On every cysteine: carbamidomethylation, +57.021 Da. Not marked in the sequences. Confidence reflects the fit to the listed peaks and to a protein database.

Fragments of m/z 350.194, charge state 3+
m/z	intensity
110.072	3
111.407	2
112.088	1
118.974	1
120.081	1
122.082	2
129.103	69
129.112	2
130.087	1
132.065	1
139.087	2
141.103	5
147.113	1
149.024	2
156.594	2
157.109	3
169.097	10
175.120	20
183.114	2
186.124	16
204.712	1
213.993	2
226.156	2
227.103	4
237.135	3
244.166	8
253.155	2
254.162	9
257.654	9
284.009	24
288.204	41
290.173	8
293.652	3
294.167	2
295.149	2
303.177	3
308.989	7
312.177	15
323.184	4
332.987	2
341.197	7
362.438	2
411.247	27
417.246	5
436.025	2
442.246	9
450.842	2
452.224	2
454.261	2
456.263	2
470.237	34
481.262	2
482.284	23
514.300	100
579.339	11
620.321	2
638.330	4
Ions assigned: [(110.072, "immonium H"), (112.088, "immonium R-NH3"), (129.112, "a1"), (156.594, "y2++"), (157.109, "y1-H2O"), (175.120, "y1"), (237.135, "b2-NH3"), (254.162, "b2"), (290.173, "y5++"), (294.167, "y2-H2O"), (295.149, "y2-NH3"), (312.177, "y2"), (323.184, "b3-H2O"), (341.197, "b3"), (411.247, "y3"), (452.224, "b4-H2O"), (470.237, "b4"), (482.284, "y4"), (579.339, "y5"), (620.321, "b6-H2O"), (638.330, "b6")]
Best match: RPSQ[Deamidated]PAVHR
Conf.: 99%
Elemental formula: C44H73N17O13 | Monoisotopic mass: 1047.5574 Da | Explained intensity: 34% | Backbone bonds with an ion: 7 of 8 | Protein match: Elongator complex protein 6 (ELP6, Q0PNE2) | Residues: 231-239 | Protein's organism: Homo sapiens | Residues the ladder does not order: R1-P2

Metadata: The sample material stems from Homo sapiens. Enzymatic digestion was performed using trypsin. Fragmented using HCD.